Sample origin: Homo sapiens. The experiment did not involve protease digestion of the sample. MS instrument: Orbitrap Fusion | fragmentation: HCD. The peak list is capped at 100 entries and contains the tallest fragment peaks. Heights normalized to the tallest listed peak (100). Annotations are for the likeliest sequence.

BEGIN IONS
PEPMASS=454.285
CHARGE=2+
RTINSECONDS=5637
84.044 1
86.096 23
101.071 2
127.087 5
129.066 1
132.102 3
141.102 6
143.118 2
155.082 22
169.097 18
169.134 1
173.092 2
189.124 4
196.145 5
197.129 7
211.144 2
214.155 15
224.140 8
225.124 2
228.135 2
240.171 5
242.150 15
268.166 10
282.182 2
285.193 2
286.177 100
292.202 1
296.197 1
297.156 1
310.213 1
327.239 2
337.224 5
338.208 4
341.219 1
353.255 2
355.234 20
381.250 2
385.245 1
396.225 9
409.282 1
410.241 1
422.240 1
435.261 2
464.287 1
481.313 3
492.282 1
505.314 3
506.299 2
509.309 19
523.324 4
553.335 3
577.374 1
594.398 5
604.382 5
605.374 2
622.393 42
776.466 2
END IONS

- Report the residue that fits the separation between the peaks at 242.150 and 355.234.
  It works out to 113.084, which fits leucine or isoleucine (L/I) (residue mass 113.084).

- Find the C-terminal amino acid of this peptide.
  Leucine or isoleucine, L/I.

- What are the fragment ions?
  132.10 [y1 +I] | 189.12 [y2 +G] | 286.18 [y3 +P] | 385.25 [y4 +V] | 553.34 [y6 +PA] | 242.15 [b2 +QL] | 355.23 [b3 +I] | 523.32 [b5 +PA] | 622.39 [b6 +V] | 776.47 [b8 +PG] | 268.17 [y3-H2O] | 224.14 [b2-H2O] | 225.12 [b2-NH3] | 337.22 [b3-H2O] | 338.21 [b3-NH3] | 435.26 [b4-NH3] | 505.31 [b5-H2O] | 506.30 [b5-NH3] | 604.38 [b6-H2O] | 101.07 [a1] | 214.16 [a2] | 327.24 [a3] | 594.40 [a6] | 127.09 [int PG-CO] | 141.10 [int PA-CO] | 155.08 [int PG] | 169.10 [int PA] | 169.13 [int VP-CO] | 197.13 [int VP] | 211.14 [int IP] | 282.18 [int IPA] | 381.25 [int IPAV] | 422.24 [int PAVPG] | 84.04 [imm(Q-NH3)] | 86.10 [imm(L/I)]

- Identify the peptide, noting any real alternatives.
  QLIPAVPGI [99%]